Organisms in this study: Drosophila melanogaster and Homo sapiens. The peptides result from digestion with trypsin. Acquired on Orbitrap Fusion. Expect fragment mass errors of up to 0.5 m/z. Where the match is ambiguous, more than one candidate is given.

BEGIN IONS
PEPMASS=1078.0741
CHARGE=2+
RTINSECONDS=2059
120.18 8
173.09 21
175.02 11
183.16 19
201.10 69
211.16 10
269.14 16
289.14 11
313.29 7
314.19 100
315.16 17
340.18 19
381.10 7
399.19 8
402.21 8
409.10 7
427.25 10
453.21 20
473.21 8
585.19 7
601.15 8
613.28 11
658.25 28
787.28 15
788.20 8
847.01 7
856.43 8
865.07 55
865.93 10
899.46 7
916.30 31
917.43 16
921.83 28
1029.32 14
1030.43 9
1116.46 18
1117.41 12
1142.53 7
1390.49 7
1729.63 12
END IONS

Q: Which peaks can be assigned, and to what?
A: y1 at 175.02, y2 at 289.14, y3 at 402.21, y4 at 473.21, y5 at 601.15, y6 at 658.25, y7 at 787.28, y8 at 916.30, y9 at 1029.32, y10 at 1116.46, y15^2 at 865.07, y16^2 at 921.83, b2 at 201.10, b3 at 314.19, b4 at 427.25, y8-NH3 at 899.46, b2-H2O at 183.16, b4-H2O at 409.10, a2 at 173.09, a4 at 399.19, y7 M+1 at 788.20, y8 M+1 at 917.43, y9 M+1 at 1030.43, y10 M+1 at 1117.41

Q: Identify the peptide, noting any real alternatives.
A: SILLPIELC(cam)SIEEGQALNR 0.99

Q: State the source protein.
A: Protein argonaute-2 (AGO2, Q9VUQ5, Drosophila melanogaster), residues 705 to 723 (shared; other genes: 1).

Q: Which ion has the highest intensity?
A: m/z 314.19 corresponds to b3, i.e. the first 3 residues (SIL), charge 1+.

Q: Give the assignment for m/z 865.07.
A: The signal at m/z 865.07 is annotated y15^2: the last 15 residues (PIELCSIEEGQALNR), charge 2+.

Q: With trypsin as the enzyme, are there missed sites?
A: No, none.